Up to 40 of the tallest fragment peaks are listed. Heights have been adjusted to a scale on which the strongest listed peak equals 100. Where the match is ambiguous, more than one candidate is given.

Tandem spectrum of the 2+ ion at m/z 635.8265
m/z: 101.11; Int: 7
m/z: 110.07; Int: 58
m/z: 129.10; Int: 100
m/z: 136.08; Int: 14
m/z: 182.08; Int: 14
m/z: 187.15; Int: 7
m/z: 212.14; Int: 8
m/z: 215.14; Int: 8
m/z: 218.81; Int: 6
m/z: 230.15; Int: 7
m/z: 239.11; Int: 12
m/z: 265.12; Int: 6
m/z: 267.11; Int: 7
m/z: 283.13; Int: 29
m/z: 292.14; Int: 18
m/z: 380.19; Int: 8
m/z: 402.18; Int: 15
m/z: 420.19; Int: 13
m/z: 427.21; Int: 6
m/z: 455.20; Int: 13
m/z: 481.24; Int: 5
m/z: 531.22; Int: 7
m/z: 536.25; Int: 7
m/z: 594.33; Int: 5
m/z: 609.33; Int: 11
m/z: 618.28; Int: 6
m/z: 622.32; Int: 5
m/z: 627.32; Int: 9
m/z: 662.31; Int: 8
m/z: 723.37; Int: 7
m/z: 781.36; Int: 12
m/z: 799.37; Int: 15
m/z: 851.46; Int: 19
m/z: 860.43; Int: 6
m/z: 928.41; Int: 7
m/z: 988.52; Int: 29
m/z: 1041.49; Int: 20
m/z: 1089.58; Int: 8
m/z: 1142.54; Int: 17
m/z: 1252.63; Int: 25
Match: KTLEHLEHTY - secure
PTMs: none
Molecular formula: C57H87N15O18
Calculated monoisotopic mass: 1269.6354 Da
Share of listed intensity explained: 65%
Bonds covered: 8 of 9
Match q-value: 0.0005
Source protein: Exocyst complex component 6B (EXOC6B, Q9Y2D4)
Location: 161-170
Neutral mass: 1269.638 Da
Fragment matches:
182.08 y1
283.13 y2
420.19 y3
662.31 y5
799.37 y6
928.41 y7
1041.49 y8
1142.54 y9
230.15 b2
609.33 b5
851.46 b7
988.52 b8
1089.58 b9
265.12 y2-H2O
402.18 y3-H2O
531.22 y4-H2O
781.36 y6-H2O
212.14 b2-H2O
101.11 a1
627.32 precursor-NH3 2+
187.15 internal TL-CO
215.14 internal TL
239.11 internal HT
267.11 internal EH
380.19 internal LEH
481.24 internal TLEH
110.07 Imm-H
136.08 Imm-Y

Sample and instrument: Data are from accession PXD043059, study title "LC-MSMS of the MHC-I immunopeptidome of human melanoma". Sampled organism(s): Homo sapiens. Sample details: extract: MHC class I immunoprecipitated peptides. Measurement was carried out with no protease digestion. Instrument used: orbitrap.